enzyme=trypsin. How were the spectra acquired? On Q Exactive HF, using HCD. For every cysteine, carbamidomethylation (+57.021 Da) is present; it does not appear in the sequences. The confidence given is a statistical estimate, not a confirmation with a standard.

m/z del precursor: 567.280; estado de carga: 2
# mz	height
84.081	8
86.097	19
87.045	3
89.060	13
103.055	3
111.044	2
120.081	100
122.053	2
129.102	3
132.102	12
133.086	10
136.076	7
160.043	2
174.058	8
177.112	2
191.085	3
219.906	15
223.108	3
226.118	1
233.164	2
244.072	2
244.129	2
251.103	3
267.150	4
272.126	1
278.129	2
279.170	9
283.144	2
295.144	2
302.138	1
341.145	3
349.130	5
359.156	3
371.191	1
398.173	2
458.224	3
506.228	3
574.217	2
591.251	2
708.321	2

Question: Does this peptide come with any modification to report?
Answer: No reportable modification.

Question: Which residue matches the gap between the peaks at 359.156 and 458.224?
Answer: The separation is 99.068, consistent with valine (V) at residue mass 99.068.

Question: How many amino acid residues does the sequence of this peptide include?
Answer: Its length is 9 residues.

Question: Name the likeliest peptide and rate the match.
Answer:
* DKDVSYFFL	high, 99%

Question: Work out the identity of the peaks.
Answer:
mz,ion
132.10,y1
279.17,y2
244.13,b2
359.16,b3
458.22,b4
708.32,b6
226.12,b2-H2O
341.15,b3-H2O
223.11,int SY-CO
251.10,int SY
267.15,int FF-CO
295.14,int FF
398.17,int SYF
84.08,K-NH3 immonium
86.10,L/I immonium
120.08,F immonium
136.08,Y immonium

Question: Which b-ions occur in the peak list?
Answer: b2, b3, b4 and b6.

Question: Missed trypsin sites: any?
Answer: The missed-cleavage count is 1, with no cut after K2.

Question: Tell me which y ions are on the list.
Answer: y1 and y2.

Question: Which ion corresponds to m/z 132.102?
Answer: You are looking at y1 at m/z 132.102, which corresponds to the last residue (L), charge 1+.